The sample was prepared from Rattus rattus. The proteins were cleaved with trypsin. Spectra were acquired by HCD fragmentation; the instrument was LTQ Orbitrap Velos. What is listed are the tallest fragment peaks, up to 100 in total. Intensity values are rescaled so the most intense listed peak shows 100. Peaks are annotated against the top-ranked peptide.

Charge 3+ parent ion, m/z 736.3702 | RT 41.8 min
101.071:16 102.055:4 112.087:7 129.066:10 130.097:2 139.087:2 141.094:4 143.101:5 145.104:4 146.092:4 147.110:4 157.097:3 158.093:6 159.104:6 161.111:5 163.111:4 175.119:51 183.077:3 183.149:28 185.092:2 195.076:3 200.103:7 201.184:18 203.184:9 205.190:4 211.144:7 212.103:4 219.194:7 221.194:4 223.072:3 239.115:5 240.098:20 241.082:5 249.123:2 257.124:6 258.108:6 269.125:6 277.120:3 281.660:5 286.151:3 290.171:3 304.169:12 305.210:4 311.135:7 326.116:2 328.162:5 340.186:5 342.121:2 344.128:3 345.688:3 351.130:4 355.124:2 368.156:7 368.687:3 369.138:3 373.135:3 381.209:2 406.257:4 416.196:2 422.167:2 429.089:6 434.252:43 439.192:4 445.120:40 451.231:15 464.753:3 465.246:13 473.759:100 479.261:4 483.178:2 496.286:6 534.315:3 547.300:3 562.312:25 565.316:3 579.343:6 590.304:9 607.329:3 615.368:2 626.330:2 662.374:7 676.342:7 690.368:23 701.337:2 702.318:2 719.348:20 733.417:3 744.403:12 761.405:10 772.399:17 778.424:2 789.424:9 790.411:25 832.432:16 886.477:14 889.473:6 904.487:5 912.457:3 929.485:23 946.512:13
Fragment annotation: 473.759 is y7 2+; 175.119 is y1; 434.252 is b1; 183.149 is int. PI-CO; 562.312 is b2; 929.485 is y7-NH3; 690.368 is b3; 240.098 is int. QE-H2O; 719.348 is y5-NH3; 772.399 is int. PIERFE; 832.432 is y6-NH3; 101.071 is Imm-Q; 451.231 is y3; 946.512 is y7; 465.246 is y7-NH3 2+; 304.169 is y2; 761.405 is b4; 590.304 is y4-NH3; 112.087 is Imm-R-NH3; 211.144 is int. PI; 662.374 is a3; 200.103 is int. QA; 258.108 is int. QE; 496.286 is int. PIER; 257.124 is int. QQ; 889.473 is b5; 158.093 is y1-NH3; 328.162 is int. QQA; 340.186 is int. PIE; 102.055 is Imm-E; 305.210 is whole tag; 406.257 is a1; 534.315 is a2; 607.329 is y4; 464.753 is y7-H2O 2+; 277.120 is int. FE; 733.417 is a4; 373.135 is int. QED; 368.687 is y5 2+; 286.151 is y2-H2O; 355.124 is int. QED-H2O; 249.123 is int. FE-CO
Candidates, best first:
- (+304.21)-EQQAQQEDPIERFER (99%)
Mods: an iTRAQ 8-plex tag on the N-terminus | Formula: C86[13C]7H147N28[15N]O33 | Calculated monoisotopic mass: 2206.0921 Da | Explained intensity: 63% | Cleavages seen: 11 of 14